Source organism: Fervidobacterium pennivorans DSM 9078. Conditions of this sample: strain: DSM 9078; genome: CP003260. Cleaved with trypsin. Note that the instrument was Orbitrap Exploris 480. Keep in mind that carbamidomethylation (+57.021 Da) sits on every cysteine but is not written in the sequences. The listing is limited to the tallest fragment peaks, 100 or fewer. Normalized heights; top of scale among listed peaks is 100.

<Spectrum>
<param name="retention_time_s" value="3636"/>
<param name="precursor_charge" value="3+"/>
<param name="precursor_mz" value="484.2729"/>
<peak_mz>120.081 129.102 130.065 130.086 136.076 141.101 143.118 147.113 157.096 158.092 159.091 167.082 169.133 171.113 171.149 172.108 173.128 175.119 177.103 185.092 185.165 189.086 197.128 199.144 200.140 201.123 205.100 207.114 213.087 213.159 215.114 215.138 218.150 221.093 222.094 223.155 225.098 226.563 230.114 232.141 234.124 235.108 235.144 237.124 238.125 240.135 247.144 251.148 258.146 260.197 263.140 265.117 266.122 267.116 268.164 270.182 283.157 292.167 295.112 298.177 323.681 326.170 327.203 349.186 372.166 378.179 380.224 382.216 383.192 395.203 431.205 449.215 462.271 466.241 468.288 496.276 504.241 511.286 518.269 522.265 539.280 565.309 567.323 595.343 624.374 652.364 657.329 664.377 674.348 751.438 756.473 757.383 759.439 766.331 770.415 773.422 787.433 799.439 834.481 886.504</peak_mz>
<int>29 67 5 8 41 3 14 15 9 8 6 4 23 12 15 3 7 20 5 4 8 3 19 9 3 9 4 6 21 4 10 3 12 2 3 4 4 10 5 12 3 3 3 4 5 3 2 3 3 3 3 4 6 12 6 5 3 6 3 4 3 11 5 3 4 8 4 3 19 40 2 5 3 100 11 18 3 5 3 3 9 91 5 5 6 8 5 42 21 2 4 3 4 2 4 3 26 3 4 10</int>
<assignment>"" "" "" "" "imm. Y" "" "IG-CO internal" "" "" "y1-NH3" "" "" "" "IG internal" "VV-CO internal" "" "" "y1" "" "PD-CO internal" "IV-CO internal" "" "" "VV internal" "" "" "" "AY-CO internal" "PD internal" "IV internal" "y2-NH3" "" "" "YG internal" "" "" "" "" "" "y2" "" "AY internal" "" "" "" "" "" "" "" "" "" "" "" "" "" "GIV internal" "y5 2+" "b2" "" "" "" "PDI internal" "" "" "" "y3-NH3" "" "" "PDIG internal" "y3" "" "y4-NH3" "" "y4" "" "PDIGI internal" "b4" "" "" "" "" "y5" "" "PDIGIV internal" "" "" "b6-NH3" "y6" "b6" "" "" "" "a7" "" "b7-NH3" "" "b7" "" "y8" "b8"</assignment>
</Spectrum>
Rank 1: YKPDIGIVVAYGR
Probability: 98%
Mods: none
Formula: C68H107N17O18
Calculated monoisotopic mass: 1449.7980 Da
Matched intensity: 59%
Bonds covered: 10 of 12
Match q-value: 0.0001
Source protein: Methionyl-tRNA formyltransferase (fmt, H9UD23)
Order not fixed by the main ion series: Y1-K2, P3-D4